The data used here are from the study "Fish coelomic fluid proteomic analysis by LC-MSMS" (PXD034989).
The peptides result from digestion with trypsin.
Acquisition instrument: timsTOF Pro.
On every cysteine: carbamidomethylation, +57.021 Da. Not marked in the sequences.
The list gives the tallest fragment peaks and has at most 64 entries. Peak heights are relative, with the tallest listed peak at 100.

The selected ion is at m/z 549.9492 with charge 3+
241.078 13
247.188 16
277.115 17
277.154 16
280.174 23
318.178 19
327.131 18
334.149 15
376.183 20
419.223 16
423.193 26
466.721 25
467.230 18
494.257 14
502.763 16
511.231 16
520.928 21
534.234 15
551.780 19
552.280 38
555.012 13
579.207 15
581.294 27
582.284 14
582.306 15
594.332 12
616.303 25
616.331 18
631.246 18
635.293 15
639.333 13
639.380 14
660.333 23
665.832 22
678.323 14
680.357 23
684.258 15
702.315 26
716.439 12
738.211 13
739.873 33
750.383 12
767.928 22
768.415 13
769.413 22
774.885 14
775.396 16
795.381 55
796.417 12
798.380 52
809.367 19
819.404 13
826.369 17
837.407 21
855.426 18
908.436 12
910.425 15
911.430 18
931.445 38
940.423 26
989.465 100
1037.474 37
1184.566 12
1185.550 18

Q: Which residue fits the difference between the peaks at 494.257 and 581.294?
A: Spacing 87.037 -> serine (S), residue mass 87.032.

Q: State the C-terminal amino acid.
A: K = lysine.

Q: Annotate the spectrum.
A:
y4: 494.257
y5: 581.294
y6: 680.357
y7: 795.381
y8++: 466.721
y9: 989.465
y10++: 551.780
y11++: 616.303
y12++: 665.832
y14++: 774.885
b3: 318.178
y2-NH3: 277.154
int. FVE: 376.183
int. IGHD: 423.193

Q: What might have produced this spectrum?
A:
* VAFVEIGHDVSAEFK - 99%

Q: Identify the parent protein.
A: Complement C8 alpha chain (A0A8C1Y7U2, Cyprinus carpio), residues 361 to 375; it is shared, with other genes numbering 4.

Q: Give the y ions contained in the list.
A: y4, y5, y6, y7, y8, y9, y10, y11, y12 and y14.